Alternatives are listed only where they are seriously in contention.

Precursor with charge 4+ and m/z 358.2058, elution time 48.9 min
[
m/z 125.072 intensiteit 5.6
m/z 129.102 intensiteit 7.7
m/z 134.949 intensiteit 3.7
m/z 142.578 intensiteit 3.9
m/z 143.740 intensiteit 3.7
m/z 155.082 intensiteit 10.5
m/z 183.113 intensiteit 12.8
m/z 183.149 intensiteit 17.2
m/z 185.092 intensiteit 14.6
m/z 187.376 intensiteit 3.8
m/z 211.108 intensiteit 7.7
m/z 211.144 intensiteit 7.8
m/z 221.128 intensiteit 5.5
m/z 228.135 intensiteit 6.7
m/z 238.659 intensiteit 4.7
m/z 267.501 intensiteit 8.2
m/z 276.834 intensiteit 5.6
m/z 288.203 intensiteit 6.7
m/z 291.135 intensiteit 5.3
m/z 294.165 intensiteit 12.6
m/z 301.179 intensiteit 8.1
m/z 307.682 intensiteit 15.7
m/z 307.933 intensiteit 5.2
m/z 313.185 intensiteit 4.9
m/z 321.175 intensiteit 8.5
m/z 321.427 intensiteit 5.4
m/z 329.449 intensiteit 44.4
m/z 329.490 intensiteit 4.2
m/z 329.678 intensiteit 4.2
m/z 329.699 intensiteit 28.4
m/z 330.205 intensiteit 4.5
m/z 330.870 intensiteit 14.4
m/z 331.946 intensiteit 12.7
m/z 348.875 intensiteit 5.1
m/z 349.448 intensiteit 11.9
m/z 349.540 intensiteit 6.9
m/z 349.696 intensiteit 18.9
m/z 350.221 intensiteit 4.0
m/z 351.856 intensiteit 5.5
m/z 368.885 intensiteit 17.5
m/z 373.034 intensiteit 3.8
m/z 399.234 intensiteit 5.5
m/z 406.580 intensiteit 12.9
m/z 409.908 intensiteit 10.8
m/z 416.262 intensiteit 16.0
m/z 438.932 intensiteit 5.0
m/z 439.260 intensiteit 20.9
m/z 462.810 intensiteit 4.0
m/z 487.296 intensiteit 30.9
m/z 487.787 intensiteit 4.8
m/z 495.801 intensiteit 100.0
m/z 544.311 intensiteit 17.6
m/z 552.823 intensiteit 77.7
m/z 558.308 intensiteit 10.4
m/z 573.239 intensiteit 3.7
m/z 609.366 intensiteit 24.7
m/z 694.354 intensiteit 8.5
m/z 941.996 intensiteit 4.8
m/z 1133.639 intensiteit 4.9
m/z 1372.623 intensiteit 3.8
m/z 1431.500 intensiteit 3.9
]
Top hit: DPLNPRLHAQRL, 99%
Error: -0.6 ppm | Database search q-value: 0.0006 | From protein: Pre-mRNA-processing factor 39 isoform X1 (LOC113504863, A0A7E5WSK8) | Taxon: Trichoplusia ni | Neutral mass: 1428.794 Da | Order taken from the database: P5-H8, R11-L12
Fragment ions:
* 183.149 = int(PL-CO)
* 185.092 = a2
* 211.144 = int(PL)
* 228.135 = int(LN)
* 288.203 = y2
* 329.449 = y11^4
* 329.699 = y11^4 isotope
* 330.870 = y8^3
* 368.885 = y9^3
* 399.234 = y3-NH3
* 406.580 = y10^3
* 416.262 = y3
* 438.932 = y11^3
* 487.296 = y4
* 495.801 = y8^2
* 544.311 = y9-NH3^2
* 552.823 = y9^2
* 609.366 = y10^2

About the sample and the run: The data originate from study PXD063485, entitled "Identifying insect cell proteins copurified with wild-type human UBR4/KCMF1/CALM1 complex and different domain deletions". The sample was taken from Trichoplusia ni. Experimental condition: strain: High Five cells; material: purified recombinant human UBR4/KCMF1/CALM1 complex with copurified insect proteins; extract: HisTrap affinity and size-exclusion purification. Proteins were proteolysed with Asp-N. The peptide ions were fragmented by HCD; the mass spectrometer was Orbitrap Exploris 480.